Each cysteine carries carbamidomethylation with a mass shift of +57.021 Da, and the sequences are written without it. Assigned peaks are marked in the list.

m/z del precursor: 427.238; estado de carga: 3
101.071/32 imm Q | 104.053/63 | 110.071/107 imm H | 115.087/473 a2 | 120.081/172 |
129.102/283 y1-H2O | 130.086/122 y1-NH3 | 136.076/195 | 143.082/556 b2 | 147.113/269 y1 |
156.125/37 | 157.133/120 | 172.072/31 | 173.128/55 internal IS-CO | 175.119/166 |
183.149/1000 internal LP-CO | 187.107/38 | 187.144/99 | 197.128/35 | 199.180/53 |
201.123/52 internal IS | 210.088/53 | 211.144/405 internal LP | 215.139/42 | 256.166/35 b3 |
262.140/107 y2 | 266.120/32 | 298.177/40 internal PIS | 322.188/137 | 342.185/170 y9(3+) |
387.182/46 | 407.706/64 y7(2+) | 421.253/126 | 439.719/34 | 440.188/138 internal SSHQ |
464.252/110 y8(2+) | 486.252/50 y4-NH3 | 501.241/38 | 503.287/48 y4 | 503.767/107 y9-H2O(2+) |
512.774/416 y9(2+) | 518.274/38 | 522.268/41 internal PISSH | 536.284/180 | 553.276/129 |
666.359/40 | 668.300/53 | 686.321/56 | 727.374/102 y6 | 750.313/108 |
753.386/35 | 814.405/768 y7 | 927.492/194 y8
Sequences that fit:
* AALPISSHQLDK | secure
Modifications: none; Chemical formula: C56H94N16O18; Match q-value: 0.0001; Protein match: Carbonic anhydrase (cah-6, O02637); Location: 258-269; Residues whose order the peaks leave open: S7-H8, Q9-L10

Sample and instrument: Species of origin: Caenorhabditis elegans. Sample details: material: whole animals, neuronal proteins labelled by TurboID; genotype: pkc-1(nj3) loss of function; pan-neuronal TurboID; time: young adult; extract: streptavidin-enriched proteins, total peptides. Enzyme used for proteolysis: trypsin. Spectra were recorded on Q Exactive HF using HCD fragmentation.